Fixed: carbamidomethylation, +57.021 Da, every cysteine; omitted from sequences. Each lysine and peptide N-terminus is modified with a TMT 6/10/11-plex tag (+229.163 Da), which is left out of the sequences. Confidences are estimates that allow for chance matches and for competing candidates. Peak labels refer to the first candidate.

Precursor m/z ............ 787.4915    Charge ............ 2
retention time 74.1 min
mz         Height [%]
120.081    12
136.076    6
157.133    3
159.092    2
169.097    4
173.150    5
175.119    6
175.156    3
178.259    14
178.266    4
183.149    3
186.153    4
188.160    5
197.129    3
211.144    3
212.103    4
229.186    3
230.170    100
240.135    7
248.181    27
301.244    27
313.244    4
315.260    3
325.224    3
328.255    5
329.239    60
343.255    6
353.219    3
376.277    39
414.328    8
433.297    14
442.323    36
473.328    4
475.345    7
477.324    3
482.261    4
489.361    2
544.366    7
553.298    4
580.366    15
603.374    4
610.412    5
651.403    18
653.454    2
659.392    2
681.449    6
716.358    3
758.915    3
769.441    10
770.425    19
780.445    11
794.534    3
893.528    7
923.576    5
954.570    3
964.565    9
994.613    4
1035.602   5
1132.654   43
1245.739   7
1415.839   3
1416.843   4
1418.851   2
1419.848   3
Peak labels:
  376.277 y1
  433.297 y2
  580.366 y3
  651.403 y4
  780.445 y5
  893.528 y6
  964.565 y7
  1035.602 y8
  1132.654 y9
  1245.739 y10
  329.239 b1
  442.323 b2
  610.412 b4
  681.449 b5
  794.534 b6
  923.576 b7
  994.613 b8
  301.244 a1
  414.328 a2
  653.454 a5
  169.097 internal PA
  183.149 internal IP-CO
  211.144 internal IP
  240.135 internal PAA
  353.219 internal IPAA
  482.261 internal PAALE
  553.298 internal PAALEA
  120.081 imm. F
  230.170 tag ion
Peptide call: VIPAALEAFGK
Assignment confidence: 0.99
Could also be: none
Modifications: only the fixed ones | Calculated mass: 1572.9645 Da | Mass error: +2.5 ppm | Intensity explained: 71% | Bond coverage: 10 of 10 | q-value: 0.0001 | Measured neutral mass: 1572.968 Da | Stretches of unproven order: none

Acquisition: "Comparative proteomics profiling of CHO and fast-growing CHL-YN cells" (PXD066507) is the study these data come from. The sample is from Cricetulus griseus. Digested with trypsin. Instrument = Orbitrap Fusion Lumos; fragmentation = HCD.